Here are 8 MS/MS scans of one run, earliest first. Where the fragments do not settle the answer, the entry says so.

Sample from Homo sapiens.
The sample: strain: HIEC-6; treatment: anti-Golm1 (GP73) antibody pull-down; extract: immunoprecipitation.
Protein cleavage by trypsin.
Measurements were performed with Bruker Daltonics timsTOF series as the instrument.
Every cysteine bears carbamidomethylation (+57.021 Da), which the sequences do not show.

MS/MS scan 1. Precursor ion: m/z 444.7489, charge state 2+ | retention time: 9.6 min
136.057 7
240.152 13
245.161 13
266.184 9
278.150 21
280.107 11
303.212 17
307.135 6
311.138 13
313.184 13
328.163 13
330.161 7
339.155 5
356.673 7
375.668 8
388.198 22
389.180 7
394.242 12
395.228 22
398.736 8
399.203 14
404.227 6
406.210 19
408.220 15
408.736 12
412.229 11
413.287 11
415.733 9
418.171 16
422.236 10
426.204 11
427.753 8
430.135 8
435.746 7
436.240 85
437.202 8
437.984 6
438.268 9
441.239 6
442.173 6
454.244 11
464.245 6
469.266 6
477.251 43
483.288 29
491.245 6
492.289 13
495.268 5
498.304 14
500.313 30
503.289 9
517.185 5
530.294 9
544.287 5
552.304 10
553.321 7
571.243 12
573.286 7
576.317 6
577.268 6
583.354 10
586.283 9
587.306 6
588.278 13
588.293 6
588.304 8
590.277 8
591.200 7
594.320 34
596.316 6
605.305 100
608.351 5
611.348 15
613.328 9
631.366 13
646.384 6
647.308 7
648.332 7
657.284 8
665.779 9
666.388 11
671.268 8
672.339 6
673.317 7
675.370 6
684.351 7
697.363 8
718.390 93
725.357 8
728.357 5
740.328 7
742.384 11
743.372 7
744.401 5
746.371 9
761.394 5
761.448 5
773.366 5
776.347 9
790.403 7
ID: [Acetyl]-KLQAQMK (prob. 0.90)
Modified residues: acetylation on the N-terminus
Calculated monoisotopic mass: 887.4899 Da
Share of listed intensity explained: 45%
Residues whose order the peaks leave open: none
Fragment matches: 266.184 b2-18; 278.150 y2; 313.184 internal-LQA; 388.198 y3-18; 389.180 y3-17; 394.242 b3-18; 395.228 b3-17; 406.210 y3; 435.746 precursor-18^2+; 436.240 precursor-17^2+; 477.251 y4; 483.288 b4; 583.354 a5; 588.278 y5-17; 594.320 b5-17; 605.305 y5; 611.348 b5; 718.390 y6; 725.357 b6-17; 742.384 b6

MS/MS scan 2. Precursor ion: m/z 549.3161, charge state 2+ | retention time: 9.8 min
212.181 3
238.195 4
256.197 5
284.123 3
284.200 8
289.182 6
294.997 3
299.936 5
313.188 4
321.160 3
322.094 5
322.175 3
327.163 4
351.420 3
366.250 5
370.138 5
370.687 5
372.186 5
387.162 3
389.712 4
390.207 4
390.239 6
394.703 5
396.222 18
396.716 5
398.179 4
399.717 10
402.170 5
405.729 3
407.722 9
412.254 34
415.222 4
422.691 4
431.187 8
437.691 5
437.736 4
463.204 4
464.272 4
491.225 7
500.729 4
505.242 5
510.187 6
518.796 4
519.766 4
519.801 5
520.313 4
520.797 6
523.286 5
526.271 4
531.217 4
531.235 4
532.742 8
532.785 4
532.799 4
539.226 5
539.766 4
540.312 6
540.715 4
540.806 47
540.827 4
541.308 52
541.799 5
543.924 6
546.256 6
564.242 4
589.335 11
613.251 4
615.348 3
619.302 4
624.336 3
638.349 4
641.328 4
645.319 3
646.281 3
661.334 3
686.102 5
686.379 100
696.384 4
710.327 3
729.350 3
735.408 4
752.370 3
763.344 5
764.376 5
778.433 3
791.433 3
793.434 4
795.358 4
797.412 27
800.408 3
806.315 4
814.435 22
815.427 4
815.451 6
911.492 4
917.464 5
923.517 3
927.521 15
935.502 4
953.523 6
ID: K[Acetyl]LQPAQTAAK (prob. 0.90)
Modified residues: acetylation on K1
Calculated monoisotopic mass: 1096.6241 Da
Share of listed intensity explained: 51%
Residues whose order the peaks leave open: A5-Q6, A8-K10
Fragment matches: 284.200 b2; 289.182 y3; 372.186 internal-AQTA; 390.239 y4; 396.222 b7-18^2+; 396.716 b7-17^2+; 407.722 y8^2+; 412.254 b3; 464.272 y9^2+; 540.312 precursor-18^2+; 540.806 precursor-17^2+; 541.308 precursor-17^2+ M+1; 589.335 y6; 686.379 y7; 791.433 b7-18; 797.412 y8-17; 814.435 y8; 927.521 y9

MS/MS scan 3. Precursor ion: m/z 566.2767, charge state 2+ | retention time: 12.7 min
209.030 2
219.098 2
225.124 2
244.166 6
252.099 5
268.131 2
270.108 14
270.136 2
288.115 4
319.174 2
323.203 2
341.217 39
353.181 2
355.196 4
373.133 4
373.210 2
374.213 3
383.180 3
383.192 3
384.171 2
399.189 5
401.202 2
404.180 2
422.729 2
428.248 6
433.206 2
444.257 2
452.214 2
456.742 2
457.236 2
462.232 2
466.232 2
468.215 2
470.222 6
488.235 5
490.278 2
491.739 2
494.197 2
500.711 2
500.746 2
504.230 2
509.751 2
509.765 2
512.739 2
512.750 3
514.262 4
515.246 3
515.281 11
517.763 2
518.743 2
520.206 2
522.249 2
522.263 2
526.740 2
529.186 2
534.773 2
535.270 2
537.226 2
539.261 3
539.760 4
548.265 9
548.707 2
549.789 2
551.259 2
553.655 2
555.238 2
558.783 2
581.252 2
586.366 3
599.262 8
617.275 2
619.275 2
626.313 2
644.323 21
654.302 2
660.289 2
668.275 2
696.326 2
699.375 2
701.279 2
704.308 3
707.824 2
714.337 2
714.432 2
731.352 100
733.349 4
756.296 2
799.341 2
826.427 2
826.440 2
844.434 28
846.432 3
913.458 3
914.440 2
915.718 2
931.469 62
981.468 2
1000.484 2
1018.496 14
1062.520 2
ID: [Acetyl]-ASSLSESSPPK (prob. 0.80)
Fragment matches: 244.166 y2; 270.108 b3-18; 288.115 b3; 323.203 y3-18; 341.217 y3; 373.210 a4; 383.192 b4-18; 401.202 b4; 422.729 y8^2+; 428.248 y4; 457.236 y9-18^2+; 466.232 y9^2+; 470.222 b5-18; 488.235 b5; 500.746 y10-18^2+; 509.751 y10^2+; 515.281 y5; 599.262 b6-18; 617.275 b6; 626.313 y6-18; 644.323 y6; 704.308 b7; 714.337 y7-17; 731.352 y7; 826.427 y8-18; 844.434 y8; 913.458 y9-18; 914.440 y9-17; 931.469 y9; 1000.484 y10-18; 1018.496 y10

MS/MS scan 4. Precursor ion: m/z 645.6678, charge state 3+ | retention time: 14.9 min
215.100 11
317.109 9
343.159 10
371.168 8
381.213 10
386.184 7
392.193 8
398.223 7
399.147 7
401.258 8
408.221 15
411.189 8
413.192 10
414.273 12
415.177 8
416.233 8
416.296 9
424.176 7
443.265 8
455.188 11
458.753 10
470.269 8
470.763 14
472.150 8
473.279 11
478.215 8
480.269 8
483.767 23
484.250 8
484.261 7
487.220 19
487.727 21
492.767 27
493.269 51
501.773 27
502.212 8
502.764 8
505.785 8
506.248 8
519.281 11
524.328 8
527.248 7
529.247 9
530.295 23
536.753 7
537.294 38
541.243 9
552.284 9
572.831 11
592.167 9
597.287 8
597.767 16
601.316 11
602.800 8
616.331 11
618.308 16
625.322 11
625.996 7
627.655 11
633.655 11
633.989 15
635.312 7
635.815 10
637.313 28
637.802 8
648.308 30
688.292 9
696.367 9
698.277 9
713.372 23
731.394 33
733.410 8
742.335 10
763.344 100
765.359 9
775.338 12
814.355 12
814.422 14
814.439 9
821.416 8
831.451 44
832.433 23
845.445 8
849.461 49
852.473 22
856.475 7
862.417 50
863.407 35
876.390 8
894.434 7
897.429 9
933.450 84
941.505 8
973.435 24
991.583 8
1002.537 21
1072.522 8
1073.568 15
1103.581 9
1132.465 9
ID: TLKGETTTK[Acetyl]AVDAETAEK (prob. 0.40)
Fragment matches: 415.177 internal-VDAE; 492.767 b9-18^2+; 493.269 b9-17^2+; 501.773 b9^2+; 537.294 b10^2+; 552.284 y10^2+; 602.800 y11^2+; 635.815 b12-17^2+; 648.308 y6; 713.372 b7-18; 731.394 b7; 763.344 y7; 814.422 b8-18; 821.416 b16-18^2+; 832.433 b8; 862.417 y8; 933.450 y9; 1002.537 b9; 1073.568 b10

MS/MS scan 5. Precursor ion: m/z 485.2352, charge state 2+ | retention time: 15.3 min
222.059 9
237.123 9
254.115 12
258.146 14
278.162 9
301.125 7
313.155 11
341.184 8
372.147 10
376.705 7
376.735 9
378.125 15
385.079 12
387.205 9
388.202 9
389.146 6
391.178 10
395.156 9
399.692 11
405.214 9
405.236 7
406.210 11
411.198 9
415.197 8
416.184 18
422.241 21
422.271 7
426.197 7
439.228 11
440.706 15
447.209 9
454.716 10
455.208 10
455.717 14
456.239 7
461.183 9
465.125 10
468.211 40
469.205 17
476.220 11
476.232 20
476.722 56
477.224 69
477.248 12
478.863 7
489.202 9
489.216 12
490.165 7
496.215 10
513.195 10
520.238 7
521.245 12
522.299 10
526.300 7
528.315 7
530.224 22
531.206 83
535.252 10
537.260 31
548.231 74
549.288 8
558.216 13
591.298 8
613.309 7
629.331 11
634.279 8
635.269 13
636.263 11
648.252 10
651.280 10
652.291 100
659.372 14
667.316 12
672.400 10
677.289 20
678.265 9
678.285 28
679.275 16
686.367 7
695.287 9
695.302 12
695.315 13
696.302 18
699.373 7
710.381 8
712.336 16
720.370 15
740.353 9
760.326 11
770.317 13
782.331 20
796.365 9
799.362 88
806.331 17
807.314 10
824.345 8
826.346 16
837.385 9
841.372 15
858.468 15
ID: [Acetyl]-KFDDFQK (prob. 0.90)
Modified residues: acetylation on the N-terminus
Calculated monoisotopic mass: 968.4603 Da
Share of listed intensity explained: 44%
Protein's organism: Homo sapiens
Residues whose order the peaks leave open: Q6-K7
Fragment matches: 258.146 y2-17; 378.125 internal-FDD; 391.178 y6-18^2+; 405.214 a3; 415.197 b3-18; 416.184 b3-17; 422.241 y3; 476.232 precursor-18^2+; 476.722 precursor-17^2+; 520.238 y4-17; 530.224 b4-18; 531.206 b4-17; 537.260 y4; 548.231 b4; 634.279 y5-18; 635.269 y5-17; 652.291 y5; 677.289 b5-18; 678.285 b5-17; 695.302 b5; 782.331 y6-17; 799.362 y6; 806.331 b6-17

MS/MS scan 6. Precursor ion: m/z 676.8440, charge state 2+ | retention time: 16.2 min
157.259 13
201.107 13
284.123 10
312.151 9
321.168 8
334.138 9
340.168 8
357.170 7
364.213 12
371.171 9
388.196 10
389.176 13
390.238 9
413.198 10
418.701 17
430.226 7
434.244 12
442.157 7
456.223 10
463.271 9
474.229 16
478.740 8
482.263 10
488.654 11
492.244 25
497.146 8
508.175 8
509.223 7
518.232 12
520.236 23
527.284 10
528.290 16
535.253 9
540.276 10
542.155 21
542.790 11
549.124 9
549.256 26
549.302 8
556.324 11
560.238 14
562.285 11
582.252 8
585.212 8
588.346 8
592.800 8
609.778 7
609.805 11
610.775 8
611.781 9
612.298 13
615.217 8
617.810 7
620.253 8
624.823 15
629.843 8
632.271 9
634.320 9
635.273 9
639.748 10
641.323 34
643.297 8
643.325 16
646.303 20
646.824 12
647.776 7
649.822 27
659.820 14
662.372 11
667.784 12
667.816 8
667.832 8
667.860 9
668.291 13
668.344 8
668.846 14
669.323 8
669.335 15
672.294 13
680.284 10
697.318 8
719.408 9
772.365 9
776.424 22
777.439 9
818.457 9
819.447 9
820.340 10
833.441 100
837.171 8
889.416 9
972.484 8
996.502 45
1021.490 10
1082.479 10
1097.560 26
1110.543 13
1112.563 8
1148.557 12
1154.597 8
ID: APSTYGGGLSVSSR[Methyl] (prob. 0.85)
Modified residues: methylation on R14
Calculated monoisotopic mass: 1351.6732 Da
Share of listed intensity explained: 28%
Protein's organism: Homo sapiens
Residues whose order the peaks leave open: S10-R14
Fragment matches: 357.170 b4; 492.244 a5; 520.236 b5; 540.276 y11-18^2+; 549.302 y5; 592.800 y12^2+; 641.323 y13^2+; 662.372 y6; 667.832 precursor-18^2+; 668.344 precursor-17^2+; 719.408 y7; 776.424 y8; 833.441 y9; 972.484 b11-18; 996.502 y10; 1097.560 y11

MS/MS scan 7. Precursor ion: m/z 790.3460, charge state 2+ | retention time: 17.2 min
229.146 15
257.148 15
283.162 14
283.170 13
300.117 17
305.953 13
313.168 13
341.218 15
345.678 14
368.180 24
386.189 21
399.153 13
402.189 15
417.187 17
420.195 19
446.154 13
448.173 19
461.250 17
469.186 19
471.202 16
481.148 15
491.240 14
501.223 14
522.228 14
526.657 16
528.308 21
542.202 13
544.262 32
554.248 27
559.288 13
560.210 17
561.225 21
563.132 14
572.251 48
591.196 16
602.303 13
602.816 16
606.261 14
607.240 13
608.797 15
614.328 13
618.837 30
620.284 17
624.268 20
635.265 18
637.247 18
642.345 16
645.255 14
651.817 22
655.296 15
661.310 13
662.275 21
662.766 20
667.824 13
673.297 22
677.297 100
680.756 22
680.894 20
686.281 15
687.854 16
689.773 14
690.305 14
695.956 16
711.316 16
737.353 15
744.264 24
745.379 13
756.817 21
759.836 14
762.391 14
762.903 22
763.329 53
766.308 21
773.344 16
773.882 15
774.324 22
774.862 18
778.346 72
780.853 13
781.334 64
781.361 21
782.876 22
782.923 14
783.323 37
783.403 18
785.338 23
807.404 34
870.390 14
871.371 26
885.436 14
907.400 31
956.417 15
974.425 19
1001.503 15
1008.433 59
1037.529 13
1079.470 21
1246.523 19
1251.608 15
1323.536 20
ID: E[Methyl]LEDATETADAMNR (prob. 0.85)
Modified residues: methylation on E1
Calculated monoisotopic mass: 1578.6832 Da
Share of listed intensity explained: 28%
Protein's organism: Homo sapiens
Residues whose order the peaks leave open: E1-L2, M12-R14
Fragment matches: 257.148 b2; 368.180 b3-18; 386.189 b3; 402.189 y3-18; 420.195 y3; 491.240 y4; 572.251 b5; 606.261 y5; 662.275 y12^2+; 673.297 b6; 677.297 y6; 778.346 y7; 781.334 precursor-18^2+; 956.417 b9-18; 974.425 b9; 1008.433 y9; 1079.470 y10; 1323.536 y12

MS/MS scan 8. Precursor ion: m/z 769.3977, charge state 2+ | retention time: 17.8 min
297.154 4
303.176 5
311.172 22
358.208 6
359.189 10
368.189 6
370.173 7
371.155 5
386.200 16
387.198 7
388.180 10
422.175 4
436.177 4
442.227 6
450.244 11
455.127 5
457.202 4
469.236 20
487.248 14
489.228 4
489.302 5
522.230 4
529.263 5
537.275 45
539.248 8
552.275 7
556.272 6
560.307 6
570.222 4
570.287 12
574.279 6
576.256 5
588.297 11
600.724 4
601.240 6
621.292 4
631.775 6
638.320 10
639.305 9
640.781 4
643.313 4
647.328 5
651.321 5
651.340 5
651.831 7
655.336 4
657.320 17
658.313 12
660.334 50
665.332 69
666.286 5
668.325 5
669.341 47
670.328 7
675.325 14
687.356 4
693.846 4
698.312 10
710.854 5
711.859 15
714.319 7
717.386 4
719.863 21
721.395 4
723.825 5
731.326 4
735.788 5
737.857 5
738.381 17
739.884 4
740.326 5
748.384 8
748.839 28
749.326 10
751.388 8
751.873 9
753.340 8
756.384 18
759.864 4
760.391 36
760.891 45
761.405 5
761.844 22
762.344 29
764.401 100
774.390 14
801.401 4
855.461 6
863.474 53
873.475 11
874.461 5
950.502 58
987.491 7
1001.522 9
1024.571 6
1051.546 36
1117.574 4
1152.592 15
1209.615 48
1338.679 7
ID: VTQGTTSVVQSFNR[Methyl] (prob. 0.85)
Modified residues: methylation on R14
Calculated monoisotopic mass: 1536.7896 Da
Share of listed intensity explained: 63%
Residues whose order the peaks leave open: N13-R14
Fragment matches: 303.176 y2; 311.172 b3-18; 358.208 a4; 368.189 b4-18; 386.200 b4; 388.180 internal-TQGT; 450.244 y3; 469.236 b5-18; 487.248 b5; 537.275 y4; 570.287 b6-18; 588.297 b6; 647.328 y5-18; 657.320 b7-18; 660.334 y12-18^2+; 665.332 y5; 669.341 y12^2+; 675.325 b7; 710.854 y13-18^2+; 719.863 y13^2+; 756.384 b8-18; 760.391 precursor-18^2+; 760.891 precursor-17^2+; 764.401 y6; 774.390 b8; 863.474 y7; 950.502 y8; 1001.522 b10; 1051.546 y9; 1152.592 y10; 1209.615 y11